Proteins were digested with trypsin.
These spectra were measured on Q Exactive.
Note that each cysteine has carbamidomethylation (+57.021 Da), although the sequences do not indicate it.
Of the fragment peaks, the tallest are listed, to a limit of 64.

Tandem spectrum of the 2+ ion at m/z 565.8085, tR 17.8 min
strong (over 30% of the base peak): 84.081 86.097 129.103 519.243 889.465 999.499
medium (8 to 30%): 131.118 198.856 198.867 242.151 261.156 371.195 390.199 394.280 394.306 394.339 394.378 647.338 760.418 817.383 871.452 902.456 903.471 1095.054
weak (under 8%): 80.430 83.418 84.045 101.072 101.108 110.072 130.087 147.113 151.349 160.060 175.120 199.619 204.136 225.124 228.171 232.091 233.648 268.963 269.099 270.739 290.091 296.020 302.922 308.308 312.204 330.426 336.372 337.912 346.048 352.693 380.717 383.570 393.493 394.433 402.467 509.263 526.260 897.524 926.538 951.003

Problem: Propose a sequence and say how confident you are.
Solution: IQEIKEEGGK 99%

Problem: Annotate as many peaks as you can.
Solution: imm E-H2O at 84.045; imm K-NH3 at 84.081; imm L/I at 86.097; imm Q at 101.072; imm K at 101.108; y1-H2O at 129.103; y1-NH3 at 130.087; y1 at 147.113; y2 at 204.136; b2-NH3 at 225.124; b2 at 242.151; y3 at 261.156; b3 at 371.195; y7 2+ at 380.717; y4 at 390.199; y9 2+ at 509.263; y5 at 519.243; y6 at 647.338; y7 at 760.418; y8-H2O at 871.452; y8 at 889.465

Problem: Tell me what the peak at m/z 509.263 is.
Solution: That peak, m/z 509.263, is y9 2+: the last 9 residues (QEIKEEGGK), charge 2+.